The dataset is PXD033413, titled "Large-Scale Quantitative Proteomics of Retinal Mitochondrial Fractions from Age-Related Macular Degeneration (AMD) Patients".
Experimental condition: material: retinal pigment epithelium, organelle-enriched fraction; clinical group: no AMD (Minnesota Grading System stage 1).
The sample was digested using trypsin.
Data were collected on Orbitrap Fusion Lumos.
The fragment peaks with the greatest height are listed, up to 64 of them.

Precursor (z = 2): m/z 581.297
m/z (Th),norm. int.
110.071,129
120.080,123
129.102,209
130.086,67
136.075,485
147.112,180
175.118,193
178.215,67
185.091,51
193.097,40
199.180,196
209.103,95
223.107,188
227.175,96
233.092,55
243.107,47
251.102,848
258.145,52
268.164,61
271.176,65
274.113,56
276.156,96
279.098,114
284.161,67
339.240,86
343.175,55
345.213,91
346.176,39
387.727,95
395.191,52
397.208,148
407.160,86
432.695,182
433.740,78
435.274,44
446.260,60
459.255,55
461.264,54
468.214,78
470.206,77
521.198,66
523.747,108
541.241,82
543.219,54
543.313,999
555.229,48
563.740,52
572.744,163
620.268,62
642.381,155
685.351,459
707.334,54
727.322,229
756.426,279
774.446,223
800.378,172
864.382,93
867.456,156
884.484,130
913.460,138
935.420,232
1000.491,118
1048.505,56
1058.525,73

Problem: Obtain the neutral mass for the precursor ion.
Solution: By the relation M = (m/z − 1.00728) × 2, M is 1160.579 Da.

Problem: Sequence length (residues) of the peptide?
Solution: The peptide is 9 residues long.

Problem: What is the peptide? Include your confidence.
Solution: ILAHWAC[+57.0215]YK, secure

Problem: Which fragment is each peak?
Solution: 110.07 [Imm-H], 129.10 [y1-H2O+], 130.09 [y1-NH3+], 136.08 [Imm-Y], 147.11 [y1+], 199.18 [a2+], 227.18 [b2+], 432.70 [y6++], 435.27 [b4+], 468.21 [y7++], 470.21 [y3+], 541.24 [y4+], 727.32 [y5+], 864.38 [y6+], 935.42 [y7+], 1048.51 [y8+]
Another precursor seems to contribute: DYQNVPGIEK [z=2] - 276.16 [y2+], 279.10 [b2+], 407.16 [b3+], 446.26 [y4+], 521.20 [b4+], 543.31 [y5+], 620.27 [b5+], 642.38 [y6+], 756.43 [y7+], 884.48 [y8+]